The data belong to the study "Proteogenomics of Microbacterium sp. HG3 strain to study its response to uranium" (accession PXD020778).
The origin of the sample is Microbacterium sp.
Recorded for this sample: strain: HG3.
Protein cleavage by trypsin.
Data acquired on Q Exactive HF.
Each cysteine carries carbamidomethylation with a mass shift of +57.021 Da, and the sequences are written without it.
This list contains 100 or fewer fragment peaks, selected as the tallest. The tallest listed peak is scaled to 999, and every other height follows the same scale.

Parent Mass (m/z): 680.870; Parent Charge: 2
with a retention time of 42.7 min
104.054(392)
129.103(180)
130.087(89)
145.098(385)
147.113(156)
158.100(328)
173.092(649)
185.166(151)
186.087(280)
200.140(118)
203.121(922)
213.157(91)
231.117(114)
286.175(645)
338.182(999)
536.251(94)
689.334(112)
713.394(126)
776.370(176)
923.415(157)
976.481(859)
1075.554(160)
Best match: TALVSLSHVDYR
Probability: 90%
Not ruled out: none close
Modified residues: none; Monoisotopic mass: 1359.7147 Da; Share of listed intensity explained: 59%; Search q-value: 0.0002
Assignments:
* 145.098 = a2
* 173.092 = b2
* 185.166 = int(LV-CO)
* 213.157 = int(LV)
* 286.175 = b3
* 338.182 = y2
* 689.334 = y5
* 776.370 = y6
* 976.481 = y8
* 1075.554 = y9